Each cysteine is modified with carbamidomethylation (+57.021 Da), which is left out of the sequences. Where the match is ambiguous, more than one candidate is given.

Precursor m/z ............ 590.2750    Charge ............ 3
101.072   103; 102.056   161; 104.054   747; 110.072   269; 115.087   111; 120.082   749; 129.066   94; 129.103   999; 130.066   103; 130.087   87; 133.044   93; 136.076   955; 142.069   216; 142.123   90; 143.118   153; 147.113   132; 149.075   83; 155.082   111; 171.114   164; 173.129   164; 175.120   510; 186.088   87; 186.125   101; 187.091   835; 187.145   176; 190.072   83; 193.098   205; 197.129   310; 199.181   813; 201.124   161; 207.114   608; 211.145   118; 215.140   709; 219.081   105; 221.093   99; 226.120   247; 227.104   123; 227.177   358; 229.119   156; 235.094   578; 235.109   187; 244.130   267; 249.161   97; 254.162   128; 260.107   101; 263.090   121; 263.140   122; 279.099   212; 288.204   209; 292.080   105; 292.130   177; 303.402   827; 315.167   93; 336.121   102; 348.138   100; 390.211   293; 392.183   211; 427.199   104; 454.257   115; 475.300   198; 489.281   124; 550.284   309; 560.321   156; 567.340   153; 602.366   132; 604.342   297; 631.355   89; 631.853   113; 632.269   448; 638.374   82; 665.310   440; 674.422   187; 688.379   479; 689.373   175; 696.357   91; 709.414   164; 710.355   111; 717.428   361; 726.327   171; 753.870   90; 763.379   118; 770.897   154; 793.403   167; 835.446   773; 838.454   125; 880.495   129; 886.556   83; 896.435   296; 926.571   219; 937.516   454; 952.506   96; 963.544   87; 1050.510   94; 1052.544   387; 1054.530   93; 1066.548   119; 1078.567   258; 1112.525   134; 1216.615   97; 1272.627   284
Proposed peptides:
1) MMSFGYDGYLEATKR [near certain]
PTMs: none
Monoisotopic mass: 1767.7960 Da
Precursor mass error: +4.0 ppm
Bonds covered: 10 of 14
Protein's organism: Drosophila melanogaster
Precursor neutral mass: 1767.803 Da
Specificity: one end was not made by the enzyme
Assigned peaks: imm(E) (102.056), imm(M) (104.054), imm(F) (120.082), imm(Y) (136.076), y1+ (175.120), a2+ (235.094), b2+ (263.090), int SFG (292.130), int GYD (336.121), y4+ (475.300), y5+ (604.342), y12++ (710.355), y6+ (717.428), y13++ (753.870), y7+ (880.495), y8+ (937.516), y9+ (1052.544), y11+ (1272.627)

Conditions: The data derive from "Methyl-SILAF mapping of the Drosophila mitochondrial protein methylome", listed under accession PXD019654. Source species: Drosophila melanogaster. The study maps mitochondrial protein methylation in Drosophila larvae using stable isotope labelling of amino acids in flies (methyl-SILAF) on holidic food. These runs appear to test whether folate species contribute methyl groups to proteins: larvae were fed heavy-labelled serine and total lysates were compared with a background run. For digestion, trypsin was used. Precursor fragmentation: HCD.